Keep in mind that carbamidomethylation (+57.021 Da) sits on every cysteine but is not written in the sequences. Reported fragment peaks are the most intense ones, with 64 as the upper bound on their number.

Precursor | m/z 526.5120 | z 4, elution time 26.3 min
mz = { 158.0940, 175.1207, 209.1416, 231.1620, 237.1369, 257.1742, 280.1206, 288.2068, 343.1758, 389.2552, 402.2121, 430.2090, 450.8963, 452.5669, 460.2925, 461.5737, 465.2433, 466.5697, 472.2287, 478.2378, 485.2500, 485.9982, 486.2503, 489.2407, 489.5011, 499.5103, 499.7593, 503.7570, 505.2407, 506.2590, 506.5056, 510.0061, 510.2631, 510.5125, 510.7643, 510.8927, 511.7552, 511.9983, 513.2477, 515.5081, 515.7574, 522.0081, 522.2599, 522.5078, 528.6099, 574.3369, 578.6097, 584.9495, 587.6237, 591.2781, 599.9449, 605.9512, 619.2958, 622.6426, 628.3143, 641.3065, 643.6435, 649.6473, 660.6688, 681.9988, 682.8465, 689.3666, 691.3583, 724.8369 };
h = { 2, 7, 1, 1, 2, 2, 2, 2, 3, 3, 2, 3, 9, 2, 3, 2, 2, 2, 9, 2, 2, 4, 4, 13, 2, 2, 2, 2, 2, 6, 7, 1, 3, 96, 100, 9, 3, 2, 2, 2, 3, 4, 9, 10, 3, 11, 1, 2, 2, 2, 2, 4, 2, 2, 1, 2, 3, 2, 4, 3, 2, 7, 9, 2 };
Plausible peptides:
- RGESM(+15.99)QPNRRADDNATIR: 99%
Theoretical neutral mass: 2102.0035 Da; Mass error: +7.3 ppm; Share of listed intensity explained: 72%; Protein's organism: Homo sapiens; Order not fixed by the main ion series: G2-E3, M5-D12
Fragment matches: 510.7643 [precursor-CH4SO^4 13C]; 510.5125 [precursor-CH4SO^4]; 574.3369 [y5]; 522.5078 [precursor-NH3^4 13C]; 472.2287 [b12^3]; 522.2599 [precursor-NH3^4]; 691.3583 [y12-NH3^2]; 689.3666 [y6]; 175.1207 [y1]; 605.9512 [b16^3]; 522.0081 [precursor-H2O^4]; 643.6435 [b17^3]; 389.2552 [y3]; 430.2090 [b4]; 343.1758 [b3]; 460.2925 [y4]; 649.6473 [y17^3]; 587.6237 [y15^3]; 513.2477 [b5-CH4SO]; 288.2068 [y2]; 402.2121 [a4]; 641.3065 [b6-CH4SO]; 158.0940 [y1-NH3]; 280.1206 [b5-H2O^2]

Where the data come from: The sample material stems from Homo sapiens. Protein digestion was performed with trypsin. Frag. method: HCD.